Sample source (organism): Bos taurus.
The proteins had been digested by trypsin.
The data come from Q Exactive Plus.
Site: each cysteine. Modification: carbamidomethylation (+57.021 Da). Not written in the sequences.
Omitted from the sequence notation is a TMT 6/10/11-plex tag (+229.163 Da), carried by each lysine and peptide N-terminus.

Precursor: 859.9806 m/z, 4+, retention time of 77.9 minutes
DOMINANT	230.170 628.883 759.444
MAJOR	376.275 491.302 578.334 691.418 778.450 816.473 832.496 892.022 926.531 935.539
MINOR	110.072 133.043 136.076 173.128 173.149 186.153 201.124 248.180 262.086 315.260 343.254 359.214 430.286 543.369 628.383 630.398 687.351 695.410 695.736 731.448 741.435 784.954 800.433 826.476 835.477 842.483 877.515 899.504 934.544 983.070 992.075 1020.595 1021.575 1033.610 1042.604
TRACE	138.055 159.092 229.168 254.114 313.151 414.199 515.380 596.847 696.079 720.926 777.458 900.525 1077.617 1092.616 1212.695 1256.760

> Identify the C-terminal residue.
Lysine, symbol K.

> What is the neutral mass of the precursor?
Computed: 3435.893 Da. Method: (m/z − 1.00728) × 4.

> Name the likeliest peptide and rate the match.
ESGPSLVKPSQTLSLTCTASGVSLSDK - 0.90

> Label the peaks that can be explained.
628.88 (b8 2+) | 230.17 (tag ion) | 578.33 (y3) | 376.28 (y1) | 778.45 (y5) | 935.54 (b14 2+) | 691.42 (y4) | 926.53 (b14-H2O 2+) | 892.02 (b13 2+) | 491.30 (y2) | 835.48 (b12 2+) | 1042.60 (b16 2+) | 1021.58 (y8) | 992.08 (b15 2+) | 784.95 (b11 2+) | 934.54 (y7) | 877.52 (y6) | 173.13 (int. SL-CO) | 133.04 (imm(C(cam))) | 800.43 (b6) | 983.07 (b15-H2O 2+) | 899.50 (b7) | 826.48 (b12-H2O 2+) | 359.21 (b1) | 687.35 (b5) | 201.12 (int. SL) | 262.09 (int. TC) | 313.15 (int. PSQ) | 1092.62 (y9) | 414.20 (int. PSQT) | 720.93 (b10 2+) | 1256.76 (b8)

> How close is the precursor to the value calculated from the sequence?
Error +5.6 ppm vs. calculated m/z 859.9758.

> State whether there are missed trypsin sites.
Zero.

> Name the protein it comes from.
Ig heavy chain variable region (A0A6B9SBG0), residues 6 to 32.

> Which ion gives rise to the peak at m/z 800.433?
The peak at m/z 800.433 is b6: the first 6 residues (ESGPSL), charge 1+.